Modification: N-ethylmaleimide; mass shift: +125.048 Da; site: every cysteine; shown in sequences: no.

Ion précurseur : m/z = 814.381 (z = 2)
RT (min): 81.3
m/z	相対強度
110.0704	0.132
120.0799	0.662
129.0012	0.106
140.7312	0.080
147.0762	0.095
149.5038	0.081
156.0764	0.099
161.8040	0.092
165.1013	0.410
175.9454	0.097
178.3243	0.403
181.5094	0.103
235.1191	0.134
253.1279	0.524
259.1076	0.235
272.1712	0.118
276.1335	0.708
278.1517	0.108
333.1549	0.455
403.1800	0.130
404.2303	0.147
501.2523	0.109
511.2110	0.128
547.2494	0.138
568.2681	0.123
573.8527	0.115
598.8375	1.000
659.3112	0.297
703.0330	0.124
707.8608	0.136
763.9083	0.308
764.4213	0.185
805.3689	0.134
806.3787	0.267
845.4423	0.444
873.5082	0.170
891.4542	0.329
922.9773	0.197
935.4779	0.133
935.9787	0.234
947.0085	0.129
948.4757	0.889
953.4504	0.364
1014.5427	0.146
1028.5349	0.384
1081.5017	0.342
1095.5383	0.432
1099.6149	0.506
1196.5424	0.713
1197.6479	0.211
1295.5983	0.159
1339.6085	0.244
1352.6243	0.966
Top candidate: FQGVDGAFFGTTFPH
How sure: 0.99
Chemical formula: C78H102N18O21 | Bond coverage: 10 of 14 | Specificity: one end was not made by the enzyme
Fragment assignments:
- 156.0764: y1
- 253.1279: y2
- 501.2523: y4
- 659.3112: y6
- 806.3787: y7
- 953.4504: y8
- 1081.5017: y10
- 1196.5424: y11
- 1295.5983: y12
- 1352.6243: y13
- 276.1335: b2
- 333.1549: b3
- 547.2494: b5
- 235.1191: y2-H2O
- 259.1076: b2-NH3
- 805.3689: prec-H2O++
- 110.0704: imm H
- 120.0799: imm F

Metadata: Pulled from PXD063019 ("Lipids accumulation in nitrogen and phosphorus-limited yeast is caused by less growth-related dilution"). The study covers Yarrowia lipolytica and Rhodotorula toruloides. Experimental condition: strain: IFO0880; material: cells; method: label-free data-dependent acquisition, Orbitrap Fusion Lumos. For digestion, trypsin was used. The experiment used HCD for fragmentation.